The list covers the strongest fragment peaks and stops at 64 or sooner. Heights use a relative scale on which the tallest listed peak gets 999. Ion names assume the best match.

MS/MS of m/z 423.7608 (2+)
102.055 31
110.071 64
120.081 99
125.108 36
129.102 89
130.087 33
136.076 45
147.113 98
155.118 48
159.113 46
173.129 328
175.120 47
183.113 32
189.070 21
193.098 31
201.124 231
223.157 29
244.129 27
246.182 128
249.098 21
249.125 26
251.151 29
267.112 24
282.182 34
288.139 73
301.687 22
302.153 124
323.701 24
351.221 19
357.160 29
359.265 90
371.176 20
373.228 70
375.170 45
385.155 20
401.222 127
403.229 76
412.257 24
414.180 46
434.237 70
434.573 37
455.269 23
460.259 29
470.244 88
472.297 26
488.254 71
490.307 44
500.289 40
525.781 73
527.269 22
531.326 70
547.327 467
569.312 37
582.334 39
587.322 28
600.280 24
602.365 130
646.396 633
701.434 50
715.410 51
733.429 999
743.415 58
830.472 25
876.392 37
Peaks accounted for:
| m/z | ion |
|---|---|
| 147.113 | y1+ +K |
| 246.182 | y2+ +V |
| 359.265 | y3+ +L |
| 490.307 | y4+ +M |
| 547.327 | y5+ +G |
| 646.396 | y6+ +V |
| 323.701 | y6++ |
| 733.429 | y7+ +S |
| 201.124 | b2+ +LS |
| 488.254 | b5+ +VGM |
| 129.102 | y1-H2O+ |
| 130.087 | y1-NH3+ |
| 472.297 | y4-H2O+ |
| 183.113 | b2-H2O+ |
| 282.182 | b3-H2O+ |
| 470.244 | b5-H2O+ |
| 173.129 | a2+ |
| 460.259 | a5+ |
| 189.070 | int. GM |
| 244.129 | int. SVG |
| 288.139 | int. VGM |
| 302.153 | int. GML |
| 375.170 | int. SVGM |
| 401.222 | int. VGML |
Best hit: LSVGMLVK
Confidence: 0.99
Other possibilities: none
Elemental formula: C38H71N9O10S | Calculated mass: 845.5045 Da | Precursor mass error: +3.1 ppm | Explained intensity: 69% | Cleavages seen: 7 of 7 | From protein: Butyryl-CoA dehydrogenase (Celly_2543, F0RIL6) | Species: Cellulophaga lytica | Observed mass: 845.507 Da | Specificity: one end was not made by the enzyme | Residues whose order the peaks leave open: none

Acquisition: Organisms in this study: Cellulophaga lytica and Pseudosulfitobacter pseudonitzschiae. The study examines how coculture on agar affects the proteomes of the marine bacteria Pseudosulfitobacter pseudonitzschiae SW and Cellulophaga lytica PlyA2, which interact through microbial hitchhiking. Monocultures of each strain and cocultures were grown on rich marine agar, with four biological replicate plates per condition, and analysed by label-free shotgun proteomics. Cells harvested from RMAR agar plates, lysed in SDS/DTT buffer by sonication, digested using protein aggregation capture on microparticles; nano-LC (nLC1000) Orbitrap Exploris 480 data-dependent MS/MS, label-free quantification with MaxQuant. Conditions of this sample: material: cells from agar colonies; medium: RMAR agar (1.2% agar). Protein cleavage by trypsin. The measurements used Orbitrap Exploris 480 as the mass spectrometer and HCD for fragmentation.